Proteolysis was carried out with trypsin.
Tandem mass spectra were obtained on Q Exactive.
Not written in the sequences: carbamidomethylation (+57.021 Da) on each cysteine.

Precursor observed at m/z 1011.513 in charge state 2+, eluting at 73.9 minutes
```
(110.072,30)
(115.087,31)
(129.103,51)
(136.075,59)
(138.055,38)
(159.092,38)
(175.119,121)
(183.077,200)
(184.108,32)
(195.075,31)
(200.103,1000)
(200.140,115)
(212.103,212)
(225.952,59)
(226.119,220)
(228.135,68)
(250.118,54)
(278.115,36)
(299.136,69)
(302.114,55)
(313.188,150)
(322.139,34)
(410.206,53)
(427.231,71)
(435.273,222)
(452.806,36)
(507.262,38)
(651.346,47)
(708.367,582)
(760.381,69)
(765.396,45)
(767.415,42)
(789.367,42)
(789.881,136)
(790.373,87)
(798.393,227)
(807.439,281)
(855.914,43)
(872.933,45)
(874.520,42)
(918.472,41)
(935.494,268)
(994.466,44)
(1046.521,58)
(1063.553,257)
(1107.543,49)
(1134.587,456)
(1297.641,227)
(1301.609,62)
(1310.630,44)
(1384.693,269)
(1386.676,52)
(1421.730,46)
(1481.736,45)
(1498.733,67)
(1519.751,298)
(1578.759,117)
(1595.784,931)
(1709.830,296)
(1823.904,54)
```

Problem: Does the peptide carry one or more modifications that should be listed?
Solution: Modifications to report: none.

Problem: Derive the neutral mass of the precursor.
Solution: 2021.011 Da, where the mass equals 2 times (m/z − 1.00728).

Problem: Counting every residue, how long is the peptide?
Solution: The peptide has 18 residues.

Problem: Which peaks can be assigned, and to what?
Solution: 136.08 (imm Y); 175.12 (y1); 183.08 (b2-NH3); 184.11 (NP-CO internal); 200.10 (b2); 200.14 (IN-CO internal); 212.10 (NP internal); 228.14 (IN internal); 299.14 (PNS internal); 313.19 (b3); 322.14 (SYA internal); 410.21 (b4-NH3); 427.23 (b4); 435.27 (y3); 507.26 (b5-NH3); 651.35 (y5); 708.37 (y6); 789.88 (y14-NH3²⁺); 798.39 (y14²⁺); 807.44 (y7); 918.47 (y8-NH3); 935.49 (y8); 1046.52 (y9-NH3); 1063.55 (y9); 1134.59 (y10); 1297.64 (y11); 1384.69 (y12); 1498.73 (y13); 1578.76 (y14-NH3); 1595.78 (y14); 1709.83 (y15)

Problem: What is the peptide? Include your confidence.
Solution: AQINPNSYAQQVGTDFIR (90%)

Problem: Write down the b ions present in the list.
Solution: b2, b3 and b4.

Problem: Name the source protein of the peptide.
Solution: mannan endo-1,4-beta-mannosidase (LOC101261972, A0A3Q7IIH1), residues 270 to 287.

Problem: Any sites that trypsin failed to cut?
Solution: None were missed.